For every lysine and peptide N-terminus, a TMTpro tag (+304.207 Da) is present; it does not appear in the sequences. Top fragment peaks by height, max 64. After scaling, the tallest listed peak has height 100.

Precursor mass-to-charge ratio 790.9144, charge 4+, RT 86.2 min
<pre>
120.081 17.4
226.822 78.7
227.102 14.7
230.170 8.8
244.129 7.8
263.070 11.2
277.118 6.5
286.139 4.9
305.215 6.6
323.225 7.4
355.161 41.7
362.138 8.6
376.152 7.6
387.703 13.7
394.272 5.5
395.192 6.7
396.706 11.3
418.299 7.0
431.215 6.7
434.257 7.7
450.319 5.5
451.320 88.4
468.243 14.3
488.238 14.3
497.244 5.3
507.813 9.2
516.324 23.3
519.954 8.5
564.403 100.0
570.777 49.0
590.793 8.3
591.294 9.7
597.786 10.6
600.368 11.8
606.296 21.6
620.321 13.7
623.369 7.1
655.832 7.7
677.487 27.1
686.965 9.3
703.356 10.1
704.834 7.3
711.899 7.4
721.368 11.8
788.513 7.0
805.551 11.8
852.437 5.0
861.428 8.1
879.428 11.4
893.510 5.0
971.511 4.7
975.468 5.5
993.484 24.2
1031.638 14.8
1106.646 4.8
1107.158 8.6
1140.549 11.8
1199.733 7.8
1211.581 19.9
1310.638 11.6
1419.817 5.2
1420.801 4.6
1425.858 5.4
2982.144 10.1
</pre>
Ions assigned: [(451.320, "y1"), (564.403, "y2"), (677.487, "y3"), (805.551, "y4"), (1031.638, "y6"), (516.324, "y6++"), (1199.733, "y8"), (600.368, "y8++"), (434.257, "b1"), (620.321, "b3"), (721.368, "b4"), (879.428, "b6"), (993.484, "b7"), (1140.549, "b8"), (1211.581, "b9"), (788.513, "y4-NH3"), (507.813, "y6-NH3++"), (703.356, "b4-H2O"), (861.428, "b6-H2O"), (975.468, "b7-H2O"), (227.102, "int. EP"), (263.070, "int. DM[Oxidation]"), (277.118, "int. FE"), (286.139, "int. AVD"), (355.161, "int. PEQ"), (362.138, "int. VDM[Oxidation]"), (376.152, "int. DM[Oxidation]I"), (395.192, "int. EPAP"), (468.243, "int. PEQI"), (120.081, "imm. F"), (305.215, "cleaved tag")]
Possible peptides:
  EADTASNFAVDM[Oxidation]IFEPAPEQIIK (secure, 99%)
PTMs: oxidation on M12; Formula: C129[13C]14H224N28[15N]4O45S; Precursor error: -0.3 ppm; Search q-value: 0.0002; Source protein: ATP synthase gamma chain (atpG, Q6MGM6); Residues: 201-223; Species: Bdellovibrio bacteriovorus; Residues the ladder does not order: A2-D3, A5-S6, V10-E15, P16-A17, P18-E19

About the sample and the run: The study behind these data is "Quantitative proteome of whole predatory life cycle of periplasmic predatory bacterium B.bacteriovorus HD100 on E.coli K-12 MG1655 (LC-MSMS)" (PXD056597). Sample from Bdellovibrio bacteriovorus HD100. The study measures the proteome of the predatory bacterium Bdellovibrio bacteriovorus HD100 across its whole predatory life cycle on Escherichia coli K-12 MG1655 prey, sampling from 15 min to 7 h after mixing, plus attack-phase predator and prey-only controls. Each biological replicate (five in total) was TMTpro 18-plex labelled with a pooled reference, then fractionated at high pH before LC-MS/MS. Conditions of this sample: strain: HD100 and K-12 MG1655; material: cell pellet; genotype: wild type; medium: Ca/HEPES buffer. enzyme=trypsin. MS used: Orbitrap Fusion Lumos.